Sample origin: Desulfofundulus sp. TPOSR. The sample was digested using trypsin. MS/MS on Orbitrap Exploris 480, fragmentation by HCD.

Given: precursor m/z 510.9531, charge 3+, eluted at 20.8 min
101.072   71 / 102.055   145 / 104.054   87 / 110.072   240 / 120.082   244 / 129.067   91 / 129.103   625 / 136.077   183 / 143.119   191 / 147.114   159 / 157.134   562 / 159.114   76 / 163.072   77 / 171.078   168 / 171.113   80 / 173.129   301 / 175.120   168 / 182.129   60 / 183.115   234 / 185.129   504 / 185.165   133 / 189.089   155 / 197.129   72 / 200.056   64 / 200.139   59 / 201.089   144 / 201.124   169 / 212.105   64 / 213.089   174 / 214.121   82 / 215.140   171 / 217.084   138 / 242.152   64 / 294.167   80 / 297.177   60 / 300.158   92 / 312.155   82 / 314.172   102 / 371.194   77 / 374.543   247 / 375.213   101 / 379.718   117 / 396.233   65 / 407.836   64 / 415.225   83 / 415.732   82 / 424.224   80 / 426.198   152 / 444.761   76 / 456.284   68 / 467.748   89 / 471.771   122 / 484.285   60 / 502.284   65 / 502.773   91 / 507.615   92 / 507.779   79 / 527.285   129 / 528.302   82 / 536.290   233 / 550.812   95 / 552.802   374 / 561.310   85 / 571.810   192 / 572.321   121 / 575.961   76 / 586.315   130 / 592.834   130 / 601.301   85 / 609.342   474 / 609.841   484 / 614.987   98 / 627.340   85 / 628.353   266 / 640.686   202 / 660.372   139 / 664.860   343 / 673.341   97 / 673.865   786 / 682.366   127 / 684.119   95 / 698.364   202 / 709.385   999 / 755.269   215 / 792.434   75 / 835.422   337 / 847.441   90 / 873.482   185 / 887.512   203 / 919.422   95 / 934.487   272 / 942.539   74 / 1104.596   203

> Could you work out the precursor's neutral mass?
1529.837 Da = 3 × (m/z − 1.00728).

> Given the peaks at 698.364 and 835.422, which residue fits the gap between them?
A difference of 137.058 is observed; it matches histidine (H), residue mass 137.059.

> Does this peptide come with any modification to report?
None.

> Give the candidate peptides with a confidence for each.
LAELGLVHRHELSG
Probability correct: 0.99

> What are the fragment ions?
102.06 (imm(E)), 110.07 (imm(H)), 157.13 (a2), 163.07 (y2), 185.13 (b2), 300.16 (int ELG), 314.17 (b3), 371.19 (int AELG), 467.75 (y8++), 552.80 (y10++), 609.34 (y11++), 609.84 (y11++ M+1), 628.35 (b11++), 664.86 (y12-H2O++), 673.87 (y12++), 698.36 (y6), 709.39 (y13++), 835.42 (y7), 934.49 (y8), 1104.60 (y10)

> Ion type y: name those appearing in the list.
y2, y6, y7, y8, y10, y11, y12 and y13.

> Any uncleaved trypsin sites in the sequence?
Uncut after R9; total 1.

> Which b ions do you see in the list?
b2, b3 and b11.

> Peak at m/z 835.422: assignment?
For m/z 835.422, the assignment is y7: the last 7 residues (HRHELSG), charge 1+.